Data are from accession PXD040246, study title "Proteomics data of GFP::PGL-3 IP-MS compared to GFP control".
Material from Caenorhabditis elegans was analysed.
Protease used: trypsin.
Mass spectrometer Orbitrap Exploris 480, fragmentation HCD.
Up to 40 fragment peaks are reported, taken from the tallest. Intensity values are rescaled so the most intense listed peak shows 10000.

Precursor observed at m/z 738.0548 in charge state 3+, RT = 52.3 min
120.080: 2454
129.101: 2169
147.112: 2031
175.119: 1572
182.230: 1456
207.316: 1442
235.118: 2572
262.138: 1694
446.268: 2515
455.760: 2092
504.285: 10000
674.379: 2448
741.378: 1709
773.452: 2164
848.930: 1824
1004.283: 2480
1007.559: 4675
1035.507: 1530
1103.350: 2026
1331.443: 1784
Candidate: LGLTMSQM[Oxidation]VIDPHVLDATVR, 0.85
Modified residues: oxidation on M8; Calculated mass: 2211.1392 Da; Mass error: +1.5 ppm; Explained intensity: 62%; Bonds covered: 8 of 19; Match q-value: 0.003; Protein match: Probable glutamine--tRNA ligase (qars-1, O62431); Organism: Caenorhabditis elegans; Stretches of unproven order: L1-M5, S6-Q7, M8-D11, L15-D16, A17-V19
Interpreted peaks: y1 = 175.119, y4 = 446.268, y6 = 674.379, y7 = 773.452, y8^2 = 455.760, y9 = 1007.559, y9^2 = 504.285, y13^2 = 741.378, y15^2 = 848.930, PH internal = 235.118